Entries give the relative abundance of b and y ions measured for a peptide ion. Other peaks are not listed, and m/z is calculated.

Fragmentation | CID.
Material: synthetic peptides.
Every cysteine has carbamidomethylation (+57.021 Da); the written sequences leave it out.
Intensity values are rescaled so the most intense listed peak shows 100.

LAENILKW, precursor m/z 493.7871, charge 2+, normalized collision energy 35
185.13, 19 [b2]
205.10, 72 [y1]
314.17, 5 [b3]
333.19, 47 [y2]
391.74, 12 [b7(2+)]
401.73, 10 [y6(2+)]
428.21, 13 [b4]
437.25, 10 [y7(2+)]
446.28, 43 [y3]
541.30, 30 [b5]
559.36, 10 [y4]
654.38, 44 [b6]
673.40, 18 [y5]
782.48, 100 [b7]
802.45, 50 [y6]
873.48, 10 [y7]

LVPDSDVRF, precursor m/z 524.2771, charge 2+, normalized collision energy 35
213.16, 6 [b2]
418.20, 100 [y7(2+)]
421.26, 2 [y3]
441.74, 2 [b8(2+)]
835.39, 21 [y7]

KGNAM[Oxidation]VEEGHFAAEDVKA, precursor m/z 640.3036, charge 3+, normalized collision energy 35
218.15, 3 [y2]
317.22, 17 [y3]
432.25, 1 [y4]
494.25, 2 [y9(2+)]
522.76, 5 [y10(2+)]
535.24, 13 [b10(2+)]
561.29, 1 [y5]
587.28, 5 [y11(2+)]
608.77, 9 [b11(2+)]
617.31, 4 [b6]
632.33, 3 [y6]
644.29, 3 [b12(2+)]
679.81, 6 [b13(2+)]
703.36, 6 [y7]
744.33, 7 [b14(2+)]
746.35, 3 [b7]
774.85, 2 [y14(2+)]
801.85, 100 [b15(2+)]
810.37, 1 [y15(2+)]
850.43, 7 [y8]
851.38, 43 [b16(2+)]
867.39, 1 [y16(2+)]
875.39, 4 [b8]
895.90, 11 [y17(2+)]
932.41, 2 [b9]
1069.47, 2 [b10]